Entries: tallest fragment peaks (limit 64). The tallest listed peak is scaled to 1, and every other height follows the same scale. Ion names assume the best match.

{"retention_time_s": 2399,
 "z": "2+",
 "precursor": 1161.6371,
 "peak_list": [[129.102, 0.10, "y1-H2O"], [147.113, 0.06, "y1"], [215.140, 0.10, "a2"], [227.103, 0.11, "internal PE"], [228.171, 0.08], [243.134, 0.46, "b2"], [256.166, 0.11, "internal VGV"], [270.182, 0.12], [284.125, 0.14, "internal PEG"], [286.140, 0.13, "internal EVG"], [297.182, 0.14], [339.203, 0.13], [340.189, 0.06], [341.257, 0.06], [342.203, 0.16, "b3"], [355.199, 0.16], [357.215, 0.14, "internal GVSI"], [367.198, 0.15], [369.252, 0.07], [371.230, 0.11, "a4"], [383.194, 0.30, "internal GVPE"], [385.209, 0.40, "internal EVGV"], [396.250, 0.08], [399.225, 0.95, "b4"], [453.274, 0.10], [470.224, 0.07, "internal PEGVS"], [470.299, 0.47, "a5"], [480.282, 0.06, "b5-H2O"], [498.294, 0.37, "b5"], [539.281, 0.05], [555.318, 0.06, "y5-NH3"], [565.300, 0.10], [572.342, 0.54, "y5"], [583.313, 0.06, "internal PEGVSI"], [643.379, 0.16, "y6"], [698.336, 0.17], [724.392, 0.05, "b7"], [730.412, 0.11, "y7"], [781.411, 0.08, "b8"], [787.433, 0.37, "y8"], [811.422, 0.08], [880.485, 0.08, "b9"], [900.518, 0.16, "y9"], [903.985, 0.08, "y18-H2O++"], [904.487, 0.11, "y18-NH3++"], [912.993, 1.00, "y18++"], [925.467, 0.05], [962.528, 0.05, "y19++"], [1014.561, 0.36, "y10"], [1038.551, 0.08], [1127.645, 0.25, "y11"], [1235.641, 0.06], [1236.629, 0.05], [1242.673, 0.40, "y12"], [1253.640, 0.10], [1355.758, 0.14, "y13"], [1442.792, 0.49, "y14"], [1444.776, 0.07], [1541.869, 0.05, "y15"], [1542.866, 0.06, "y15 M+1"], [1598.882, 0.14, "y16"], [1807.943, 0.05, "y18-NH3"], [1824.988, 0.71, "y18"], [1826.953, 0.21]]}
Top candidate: IEVGVPEGVSIDINLGSAPNTIK (confident, 99%)
Theoretical neutral mass: 2321.2478 Da | Precursor error: +5.1 ppm | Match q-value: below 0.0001 | Protein match: Large ribosomal subunit protein uL13 (rpl13, Q6LXM6) | Location: 100-122

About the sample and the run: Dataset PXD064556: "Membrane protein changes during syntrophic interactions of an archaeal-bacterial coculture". Organisms in this study: Nitratidesulfovibrio vulgaris str. Hildenborough and Methanococcus maripaludis S2. Sample details: treatment: monoculture; material: whole cells; medium: CCMA medium, anaerobic, 37 °C; time: stationary phase. Enzymatic digestion was performed using trypsin. Measured on Orbitrap Exploris 480 (HCD).